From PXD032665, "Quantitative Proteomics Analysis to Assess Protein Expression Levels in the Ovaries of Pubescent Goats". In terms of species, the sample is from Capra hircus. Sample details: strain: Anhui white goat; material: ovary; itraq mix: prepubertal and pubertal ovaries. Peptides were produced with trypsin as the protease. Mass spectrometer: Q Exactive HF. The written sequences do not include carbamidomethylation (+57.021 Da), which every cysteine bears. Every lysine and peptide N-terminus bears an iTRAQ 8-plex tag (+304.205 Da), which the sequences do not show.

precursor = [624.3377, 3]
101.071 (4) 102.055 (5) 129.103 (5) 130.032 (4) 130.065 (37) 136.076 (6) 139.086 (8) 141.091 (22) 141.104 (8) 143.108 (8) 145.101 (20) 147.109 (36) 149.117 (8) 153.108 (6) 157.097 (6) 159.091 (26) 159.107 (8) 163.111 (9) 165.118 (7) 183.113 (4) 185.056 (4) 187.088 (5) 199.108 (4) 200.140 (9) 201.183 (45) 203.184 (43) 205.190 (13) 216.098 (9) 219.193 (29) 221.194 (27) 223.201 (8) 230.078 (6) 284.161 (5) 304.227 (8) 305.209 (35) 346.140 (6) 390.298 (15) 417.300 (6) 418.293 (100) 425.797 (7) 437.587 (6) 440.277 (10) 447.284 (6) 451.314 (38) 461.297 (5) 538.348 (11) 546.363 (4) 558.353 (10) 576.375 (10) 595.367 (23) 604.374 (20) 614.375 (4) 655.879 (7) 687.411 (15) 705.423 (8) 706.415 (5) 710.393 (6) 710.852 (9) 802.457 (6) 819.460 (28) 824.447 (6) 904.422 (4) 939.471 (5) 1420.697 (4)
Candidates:
#1 IWTNIDNDGSK, 99%
Mods: only the fixed ones | Formula: C68[13C]14H131N21[15N]2O26 | Calculated mass: 1870.0046 Da | Error: -7.1 ppm | Bond coverage: 10 of 10 | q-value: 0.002 | Neutral mass: 1869.991 Da
Assigned peaks: 159.091: Imm-W; 305.209: intact tag; 390.298: a1; 418.293: b1; 451.314: y1; 538.348: y2; 576.375: a2; 595.367: y3; 604.374: b2; 687.411: b3-H2O; 705.423: b3; 710.393: y4; 819.460: b4; 824.447: y5; 939.471: y6; 1420.697: b10